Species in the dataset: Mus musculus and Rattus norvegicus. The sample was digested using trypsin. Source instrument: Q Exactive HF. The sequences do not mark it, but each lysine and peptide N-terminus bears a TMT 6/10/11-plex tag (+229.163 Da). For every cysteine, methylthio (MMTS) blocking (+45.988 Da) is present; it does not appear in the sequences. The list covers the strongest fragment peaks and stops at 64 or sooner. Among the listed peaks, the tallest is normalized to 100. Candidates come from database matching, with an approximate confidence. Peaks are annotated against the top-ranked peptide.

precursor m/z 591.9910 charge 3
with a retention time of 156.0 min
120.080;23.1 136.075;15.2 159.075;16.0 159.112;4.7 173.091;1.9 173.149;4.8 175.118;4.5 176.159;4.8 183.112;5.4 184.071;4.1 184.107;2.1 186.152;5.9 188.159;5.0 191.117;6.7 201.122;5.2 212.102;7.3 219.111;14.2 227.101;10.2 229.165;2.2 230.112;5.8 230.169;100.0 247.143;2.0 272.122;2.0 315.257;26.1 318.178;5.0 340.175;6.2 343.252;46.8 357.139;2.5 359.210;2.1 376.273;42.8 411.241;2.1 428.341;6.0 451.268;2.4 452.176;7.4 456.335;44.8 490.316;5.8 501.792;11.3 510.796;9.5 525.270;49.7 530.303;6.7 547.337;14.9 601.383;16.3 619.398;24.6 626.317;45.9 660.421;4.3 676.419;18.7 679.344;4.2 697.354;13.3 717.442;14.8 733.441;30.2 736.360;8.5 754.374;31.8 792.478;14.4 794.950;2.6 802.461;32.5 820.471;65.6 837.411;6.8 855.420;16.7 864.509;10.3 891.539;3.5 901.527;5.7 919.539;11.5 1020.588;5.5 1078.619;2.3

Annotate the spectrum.
376.27 y1 +K; 525.27 y2 +C; 626.32 y3 +T; 697.35 y4 +A; 754.37 y5 +G; 855.42 y6 +T; 343.25 b1 +I; 456.34 b2 +I; 619.40 b3 +Y; 676.42 b4 +G; 733.44 b5 +G; 820.47 b6 +S; 919.54 b7 +V; 1020.59 b8 +T; 679.34 y4-H2O; 340.18 y4-H2O(2+); 736.36 y5-H2O; 837.41 y6-H2O; 601.38 b3-H2O; 802.46 b6-H2O; 901.53 b7-H2O; 315.26 a1; 428.34 a2; 792.48 a6; 891.54 a7; 159.08 int. TG; 173.09 int. AT; 183.11 int. VT-H2O; 201.12 int. VT; 212.10 int. TGA-H2O; 230.11 int. TGA; 136.08 immonium Y; 230.17 intact tag

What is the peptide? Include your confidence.
IIYGGSVTGATCK
Confidence: 99%